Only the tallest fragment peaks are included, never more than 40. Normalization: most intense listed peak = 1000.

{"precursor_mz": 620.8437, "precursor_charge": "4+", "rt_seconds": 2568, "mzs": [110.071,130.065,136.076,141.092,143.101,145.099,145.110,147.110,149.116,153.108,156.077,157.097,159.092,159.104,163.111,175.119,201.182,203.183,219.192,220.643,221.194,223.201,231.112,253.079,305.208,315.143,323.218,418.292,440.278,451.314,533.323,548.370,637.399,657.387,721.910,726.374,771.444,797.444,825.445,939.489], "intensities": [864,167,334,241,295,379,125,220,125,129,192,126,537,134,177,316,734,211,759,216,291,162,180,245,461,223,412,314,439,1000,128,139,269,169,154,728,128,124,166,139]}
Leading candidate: (+304.21)-Q(-17.03)FYVNVEK(+304.21)EDWK(+304.21)
Est. probability: 0.70
Annotation: 451.314: y1 | 637.399: y2 | 657.387: y5²⁺ | 721.910: y6²⁺ | 771.444: y7²⁺ | 726.374: b3 | 825.445: b4 | 939.489: b5 | 136.076: immonium Y | 159.092: immonium W

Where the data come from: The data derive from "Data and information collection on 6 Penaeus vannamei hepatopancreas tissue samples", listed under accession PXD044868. In terms of species, the sample is from Penaeus vannamei. Sample details: material: hepatopancreas; treatment: white spot syndrome virus infection; time: 12 h post infection. Proteins were cut into peptides with trypsin. The measurements were made on Q Exactive HF.